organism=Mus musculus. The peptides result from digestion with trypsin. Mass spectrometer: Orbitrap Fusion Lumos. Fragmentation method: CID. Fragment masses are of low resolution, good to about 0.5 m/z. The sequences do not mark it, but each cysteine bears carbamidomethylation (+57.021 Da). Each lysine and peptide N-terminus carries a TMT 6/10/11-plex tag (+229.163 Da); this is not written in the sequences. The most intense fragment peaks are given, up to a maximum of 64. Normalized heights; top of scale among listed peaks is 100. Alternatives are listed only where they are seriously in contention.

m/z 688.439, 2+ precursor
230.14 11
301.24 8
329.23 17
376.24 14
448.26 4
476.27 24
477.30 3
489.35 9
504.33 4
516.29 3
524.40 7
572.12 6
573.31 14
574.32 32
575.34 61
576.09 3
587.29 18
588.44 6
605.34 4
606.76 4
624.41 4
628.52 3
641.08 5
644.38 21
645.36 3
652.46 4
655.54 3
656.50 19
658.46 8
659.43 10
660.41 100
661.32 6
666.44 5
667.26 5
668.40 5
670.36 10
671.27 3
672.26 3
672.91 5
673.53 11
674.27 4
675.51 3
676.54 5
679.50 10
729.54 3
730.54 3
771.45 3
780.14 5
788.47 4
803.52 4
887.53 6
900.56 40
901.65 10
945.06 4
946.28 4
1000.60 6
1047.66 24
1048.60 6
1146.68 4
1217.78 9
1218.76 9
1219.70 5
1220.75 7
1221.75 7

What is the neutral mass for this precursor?
Result 1374.863 Da; calc: (m/z − 1.00728) × 2.

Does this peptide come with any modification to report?
No, nothing to report.

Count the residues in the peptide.
Residue count: 8.

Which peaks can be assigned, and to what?
376.24 = y1 +K, 489.35 = y2 +L, 588.44 = y3 +V, 803.52 = y5 +SQ, 900.56 = y6 +P, 1047.66 = y7 +F, 524.40 = y7^2+, 329.23 = b1 +V, 476.27 = b2 +F, 573.31 = b3 +P, 660.41 = b4 +S, 788.47 = b5 +Q, 887.53 = b6 +V, 1000.60 = b7 +L, 771.45 = b5-NH3, 301.24 = a1, 448.26 = a2, 679.50 = parent-H2O^2+, 477.30 = b2 isotope, 661.32 = b4 isotope, 901.65 = y6 isotope, 1048.60 = y7 isotope

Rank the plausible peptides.
VFPSQVLK
Probability correct: 0.99
Close rivals: n/a

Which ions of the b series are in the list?
b1, b2, b3, b4, b5, b6 and b7.